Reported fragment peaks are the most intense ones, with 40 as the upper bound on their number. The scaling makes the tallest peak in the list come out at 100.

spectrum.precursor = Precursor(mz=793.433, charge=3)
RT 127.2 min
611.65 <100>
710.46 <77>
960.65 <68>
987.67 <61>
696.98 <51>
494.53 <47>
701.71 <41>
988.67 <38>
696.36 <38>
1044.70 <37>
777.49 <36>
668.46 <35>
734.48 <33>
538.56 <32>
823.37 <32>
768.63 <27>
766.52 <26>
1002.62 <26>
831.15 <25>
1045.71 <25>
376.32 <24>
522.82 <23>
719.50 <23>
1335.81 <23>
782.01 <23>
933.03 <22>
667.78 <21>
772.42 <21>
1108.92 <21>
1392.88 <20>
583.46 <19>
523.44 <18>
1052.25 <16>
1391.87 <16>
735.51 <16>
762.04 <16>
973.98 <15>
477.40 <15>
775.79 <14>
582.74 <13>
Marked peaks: 376.32 -> y1 | 477.40 -> y2 | 734.48 -> y4 | 987.67 -> y7 | 494.53 -> y7^2+ | 1044.70 -> y8 | 522.82 -> y8^2+ | 582.74 -> b9^2+ | 611.65 -> b10^2+ | 667.78 -> b11^2+ | 1391.87 -> b12 | 696.36 -> b12^2+ | 823.37 -> b15^2+ | 772.42 -> b5-H2O | 735.51 -> y4 iso1 | 988.67 -> y7 iso1 | 1045.71 -> y8 iso1
Plausible peptides:
1. [TMT6plex]-LM[Oxidation]ATQMTAAGLGPGVEQTK[TMT6plex] (0.60)
2. [TMT6plex]-LMATQM[Oxidation]TAAGLGPGVEQTK[TMT6plex] (0.25)
The fragments leave the site open.
Source protein: Symplekin (SYMPK, Q92797)
Residues: 452-470
Protein's organism: Homo sapiens
Measured neutral mass: 2377.277 Da

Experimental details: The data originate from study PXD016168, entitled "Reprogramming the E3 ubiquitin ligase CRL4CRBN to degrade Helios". Taxonomy: Homo sapiens. Sample details: run type: fraction series; strain: Jurkat; material: cells; health: T-cell acute lymphoblastic leukemia cell line; time: 4 hours; tmt channels: vehicle (DMSO) x3, ALV1 1 µM, ALV2 1 µM; fraction: 20. Cleaved with trypsin. The mass spectrometer used was Orbitrap Fusion Lumos, with CID as the fragmentation method. Fragment tolerance: 0.5 m/z.